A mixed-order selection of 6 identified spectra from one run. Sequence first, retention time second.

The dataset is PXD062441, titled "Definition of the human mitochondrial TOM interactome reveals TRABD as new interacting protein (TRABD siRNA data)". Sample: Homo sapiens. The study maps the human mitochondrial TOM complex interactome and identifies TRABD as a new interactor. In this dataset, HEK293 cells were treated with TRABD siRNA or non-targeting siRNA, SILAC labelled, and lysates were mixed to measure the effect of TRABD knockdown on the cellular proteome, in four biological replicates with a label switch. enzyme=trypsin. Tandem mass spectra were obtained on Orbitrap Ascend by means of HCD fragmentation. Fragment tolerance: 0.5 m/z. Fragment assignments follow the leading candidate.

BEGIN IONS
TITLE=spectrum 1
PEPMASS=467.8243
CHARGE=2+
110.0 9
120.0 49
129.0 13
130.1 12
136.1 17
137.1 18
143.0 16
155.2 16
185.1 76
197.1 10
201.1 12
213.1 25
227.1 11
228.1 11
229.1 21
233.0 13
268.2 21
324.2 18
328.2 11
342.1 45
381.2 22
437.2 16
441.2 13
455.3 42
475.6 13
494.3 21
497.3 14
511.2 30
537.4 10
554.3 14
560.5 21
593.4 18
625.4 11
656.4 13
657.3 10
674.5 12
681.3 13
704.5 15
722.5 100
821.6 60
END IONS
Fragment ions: y_1 +K(+8.01) at 155.2; y_2 +I at 268.2; y_3 +L at 381.2; y_4 +L at 494.3; y_5 +V at 593.4; y_6 +E at 722.5; y_7 +V at 821.6; b_2 +IV at 213.1; b_3 +E at 342.1; b_4 +V at 441.2; b_5 +L at 554.3; y_1-H2O at 137.1; y_6-H2O at 704.5; b_3-H2O at 324.2; a_2 at 185.1
Matches: {"IVEVLLIK(+8.01)": "99%"}
RT: 56.9 min

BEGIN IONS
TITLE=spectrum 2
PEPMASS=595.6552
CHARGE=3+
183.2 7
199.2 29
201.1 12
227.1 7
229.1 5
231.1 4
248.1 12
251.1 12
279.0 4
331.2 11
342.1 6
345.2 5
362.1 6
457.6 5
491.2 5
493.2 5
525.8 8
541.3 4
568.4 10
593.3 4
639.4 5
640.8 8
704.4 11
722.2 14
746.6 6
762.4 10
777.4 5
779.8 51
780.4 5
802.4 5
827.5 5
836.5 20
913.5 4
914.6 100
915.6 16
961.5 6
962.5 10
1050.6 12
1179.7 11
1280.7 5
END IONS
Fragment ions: y_5 at 704.4; y_7 +PL at 914.6; y_8 +K(+8.01) at 1050.6; y_8²⁺ at 525.8; y_9 +E at 1179.7; y_10 +T at 1280.7; y_10²⁺ at 640.8; y_11²⁺ +Y at 722.2; y_12²⁺ +D at 779.8; y_13²⁺ +L at 836.5; b_2 +LL at 227.1; b_3 +D at 342.1; y_13-H2O²⁺ at 827.5; a_2 at 199.2; y_7 M+1 at 915.6
Matches: {"LLDYTEK(+8.01)PLYENLR(+10.01)": "99%"}
RT: 53.7 min

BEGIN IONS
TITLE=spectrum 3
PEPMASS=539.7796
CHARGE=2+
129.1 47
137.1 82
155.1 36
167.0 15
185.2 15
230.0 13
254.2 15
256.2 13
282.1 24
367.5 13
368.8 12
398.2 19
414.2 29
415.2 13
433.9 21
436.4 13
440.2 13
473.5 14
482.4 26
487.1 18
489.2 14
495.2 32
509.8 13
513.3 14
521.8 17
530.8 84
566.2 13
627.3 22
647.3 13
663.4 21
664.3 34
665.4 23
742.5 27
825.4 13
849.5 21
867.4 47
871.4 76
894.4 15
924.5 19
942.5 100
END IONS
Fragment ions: y_1 +K(+8.01) at 155.1; y_2 +V at 254.2; y_3 +C(+57.02) at 414.2; y_4 +V at 513.3; y_5 +N at 627.3; y_6 +D at 742.5; y_7 +E at 871.4; y_7²⁺ at 436.4; y_8 +A at 942.5; b_5 at 566.2; b_7 +VC(+57.02) at 825.4; b_8 +V at 924.5; y_1-H2O at 137.1; b_6-H2O at 647.3; precursor-H2O²⁺ at 530.8
Matches: {"K(+8.01)AEDNVC(+57.02)VK(+8.01)": "99%"}
RT: 13.5 min

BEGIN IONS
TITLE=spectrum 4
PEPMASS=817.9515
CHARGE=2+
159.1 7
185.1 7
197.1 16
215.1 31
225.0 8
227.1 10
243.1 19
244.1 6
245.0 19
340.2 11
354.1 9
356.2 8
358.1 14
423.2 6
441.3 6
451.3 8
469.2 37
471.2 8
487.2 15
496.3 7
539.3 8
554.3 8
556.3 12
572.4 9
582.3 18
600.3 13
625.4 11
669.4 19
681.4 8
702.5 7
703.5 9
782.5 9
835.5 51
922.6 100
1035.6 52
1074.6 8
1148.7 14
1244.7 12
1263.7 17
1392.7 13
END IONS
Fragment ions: y_4 at 496.3; y_5 +E at 625.4; y_7 +PL at 835.5; y_8 +S at 922.6; y_9 +L at 1035.6; y_10 +L at 1148.7; y_11 +D at 1263.7; y_12 +E at 1392.7; b_2 +EL at 243.1; b_4 +ED at 487.2; b_5 +L at 600.3; b_2-H2O at 225.0; b_3-H2O at 354.1; b_4-H2O at 469.2; b_5-H2O at 582.3; a_2 at 215.1; a_5 at 572.4
Matches: {"ELEDLLSPLEELVK(+8.01)": "99%"}
RT: 72.7 min

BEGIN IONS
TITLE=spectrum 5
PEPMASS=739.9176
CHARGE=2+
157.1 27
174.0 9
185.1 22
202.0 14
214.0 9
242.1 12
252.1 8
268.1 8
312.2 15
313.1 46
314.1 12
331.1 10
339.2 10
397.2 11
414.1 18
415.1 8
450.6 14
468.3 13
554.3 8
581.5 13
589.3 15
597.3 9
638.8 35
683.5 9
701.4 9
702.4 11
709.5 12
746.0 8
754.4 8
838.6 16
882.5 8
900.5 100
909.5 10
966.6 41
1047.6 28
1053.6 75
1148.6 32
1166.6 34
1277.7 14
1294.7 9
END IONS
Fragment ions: y_2 +LK(+8.01) at 268.1; y_3 +A at 339.2; y_4 +E at 468.3; y_5 +L at 581.5; y_6 +Q at 709.5; y_7 +E at 838.6; y_8 +A at 909.5; y_9 +G at 966.6; y_10 +S at 1053.6; y_11 +L at 1166.6; y_12 +Q at 1294.7; b_2 +AI at 185.1; b_3 +Q at 313.1; y_11-H2O at 1148.6; y_12-NH3 at 1277.7; a_2 at 157.1
Matches: {"AIQLSGAEQLEALK(+8.01)": "99%"}
RT: 56.6 min

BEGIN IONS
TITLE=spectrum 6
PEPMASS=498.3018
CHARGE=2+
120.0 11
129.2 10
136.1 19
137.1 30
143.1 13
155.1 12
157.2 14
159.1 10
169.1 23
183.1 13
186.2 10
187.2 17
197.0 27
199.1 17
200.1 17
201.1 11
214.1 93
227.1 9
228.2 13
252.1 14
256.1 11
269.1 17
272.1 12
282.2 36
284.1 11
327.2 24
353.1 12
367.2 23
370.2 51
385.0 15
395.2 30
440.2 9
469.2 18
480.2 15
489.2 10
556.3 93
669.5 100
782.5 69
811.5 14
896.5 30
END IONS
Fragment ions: y_1 +K(+8.01) at 155.1; y_2 +N at 269.1; y_3 +T at 370.2; y_4 +V at 469.2; y_5 +S at 556.3; y_6 +I at 669.5; y_7 +I at 782.5; y_8 +N at 896.5; b_2 +VN at 214.1; b_3 +I at 327.2; b_4 +I at 440.2; y_1-H2O at 137.1; y_2-NH3 at 252.1; b_2-NH3 at 197.0; a_2 at 186.2; precursor-H2O²⁺ at 489.2
Matches: {"VNIISVTNK(+8.01)": "99%"}
RT: 35.8 min